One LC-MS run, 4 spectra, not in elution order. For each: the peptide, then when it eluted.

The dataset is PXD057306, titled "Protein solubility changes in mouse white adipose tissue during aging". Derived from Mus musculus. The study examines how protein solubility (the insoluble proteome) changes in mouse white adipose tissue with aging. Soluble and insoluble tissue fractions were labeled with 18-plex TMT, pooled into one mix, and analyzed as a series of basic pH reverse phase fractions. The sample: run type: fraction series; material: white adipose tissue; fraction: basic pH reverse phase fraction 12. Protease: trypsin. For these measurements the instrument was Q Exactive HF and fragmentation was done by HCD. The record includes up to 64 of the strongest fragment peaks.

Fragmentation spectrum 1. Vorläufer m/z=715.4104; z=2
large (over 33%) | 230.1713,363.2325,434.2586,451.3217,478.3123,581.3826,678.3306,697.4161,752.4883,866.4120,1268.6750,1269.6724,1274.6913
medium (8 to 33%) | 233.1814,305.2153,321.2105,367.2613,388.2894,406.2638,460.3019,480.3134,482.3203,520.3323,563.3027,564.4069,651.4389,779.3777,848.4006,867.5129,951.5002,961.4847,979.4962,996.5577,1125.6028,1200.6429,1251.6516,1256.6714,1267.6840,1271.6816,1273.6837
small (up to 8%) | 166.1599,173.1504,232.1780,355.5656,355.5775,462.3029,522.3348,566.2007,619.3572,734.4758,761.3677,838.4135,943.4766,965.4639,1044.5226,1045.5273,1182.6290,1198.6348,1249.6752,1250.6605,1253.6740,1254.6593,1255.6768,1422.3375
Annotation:
mz,ion
451.3217,y1 +K[+304.2071]
564.4069,y2 +L
651.4389,y3 +S
752.4883,y4 +T
867.5129,y5 +D
996.5577,y6 +E
434.2586,b1 +[+304.2071]-E
563.3027,b2 +E
678.3306,b3 +D
779.3777,b4 +T
866.4120,b5 +S
979.4962,b6 +L
734.4758,y4-H2O
761.3677,b4-H2O
848.4006,b5-H2O
961.4847,b6-H2O
406.2638,a1
838.4135,a5
951.5002,a6
305.2153,cleaved tag
Peptide: [+304.2071]-EEDTSLK[+304.2071] (secure)
tR = 16.2 min

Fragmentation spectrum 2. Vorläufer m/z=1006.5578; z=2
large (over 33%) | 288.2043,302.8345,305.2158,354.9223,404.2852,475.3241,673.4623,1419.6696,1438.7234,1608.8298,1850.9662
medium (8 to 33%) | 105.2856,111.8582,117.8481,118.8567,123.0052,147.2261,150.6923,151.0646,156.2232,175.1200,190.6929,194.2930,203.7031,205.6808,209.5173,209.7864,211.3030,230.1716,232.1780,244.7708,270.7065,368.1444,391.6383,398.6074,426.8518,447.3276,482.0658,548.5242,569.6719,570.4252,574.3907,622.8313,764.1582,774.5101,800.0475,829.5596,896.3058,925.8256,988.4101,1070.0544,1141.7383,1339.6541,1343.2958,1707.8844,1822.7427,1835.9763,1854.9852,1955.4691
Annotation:
mz,ion
175.1200,y1 +R
288.2043,y2 +I
1339.6541,y11
1438.7234,y12 +V
1608.8298,y14 +AV
404.2852,b1 +[+304.2071]-V
475.3241,b2 +A
574.3907,b3 +V
673.4623,b4 +V
774.5101,b5 +T
1707.8844,b13-NH3
447.3276,a2
305.2158,cleaved tag
Peptide: [+304.2071]-VAVVTYNNEVTTEIR (secure)
tR = 44.4 min

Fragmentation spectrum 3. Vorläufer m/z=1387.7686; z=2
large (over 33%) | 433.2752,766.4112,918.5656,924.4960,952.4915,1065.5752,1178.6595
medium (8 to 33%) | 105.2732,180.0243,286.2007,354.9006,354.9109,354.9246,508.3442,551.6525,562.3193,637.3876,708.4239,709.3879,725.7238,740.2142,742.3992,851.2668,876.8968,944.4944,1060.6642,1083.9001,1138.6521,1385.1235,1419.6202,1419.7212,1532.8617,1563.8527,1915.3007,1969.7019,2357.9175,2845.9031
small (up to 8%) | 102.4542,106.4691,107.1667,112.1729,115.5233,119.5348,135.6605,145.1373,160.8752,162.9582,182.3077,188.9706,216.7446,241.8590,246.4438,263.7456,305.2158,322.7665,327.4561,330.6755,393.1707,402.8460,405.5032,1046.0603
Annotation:
mz,ion
508.3442,y2 +GK[+304.2071]
637.3876,y3 +E
708.4239,y4 +A
918.5656,y6 +PL
1138.6521,y8 +GY
433.2752,b1 +[+304.2071]-Q
562.3193,b2 +E
709.3879,b3 +F
766.4112,b4 +G
952.4915,b5 +W
1065.5752,b6 +I
1178.6595,b7 +I
924.4960,a5
305.2158,cleaved tag
Peptide: [+304.2071]-QEFGWIIPTLM[+15.9949]GYPLAEGK[+304.2071] (secure)
tR = 90.3 min

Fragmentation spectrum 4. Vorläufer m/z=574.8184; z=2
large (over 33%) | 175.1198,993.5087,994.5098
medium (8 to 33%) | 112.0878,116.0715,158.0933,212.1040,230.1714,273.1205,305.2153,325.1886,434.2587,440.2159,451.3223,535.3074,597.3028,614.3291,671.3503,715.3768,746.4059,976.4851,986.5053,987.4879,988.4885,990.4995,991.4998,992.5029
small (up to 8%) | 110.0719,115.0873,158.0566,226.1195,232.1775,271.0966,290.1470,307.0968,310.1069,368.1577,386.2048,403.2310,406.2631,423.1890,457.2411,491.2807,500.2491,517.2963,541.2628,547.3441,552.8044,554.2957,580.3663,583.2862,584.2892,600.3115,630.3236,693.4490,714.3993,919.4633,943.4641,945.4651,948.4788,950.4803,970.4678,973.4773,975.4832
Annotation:
mz,ion
175.1198,y1 +R
290.1470,y2 +D
403.2310,y3 +L
614.3291,y5 +PN
715.3768,y6 +T
434.2587,b1 +[+304.2071]-E
535.3074,b2 +T
746.4059,b4 +PN
158.0933,y1-NH3
273.1205,y2-NH3
386.2048,y3-NH3
500.2491,y4-NH3
597.3028,y5-NH3
517.2963,b2-H2O
406.2631,a1
325.1886,int PNL
440.2159,int PNLD
112.0878,R-NH3 immonium
305.2153,cleaved tag
Peptide: [+304.2071]-ETPNLDR (probable)
tR = 11.4 min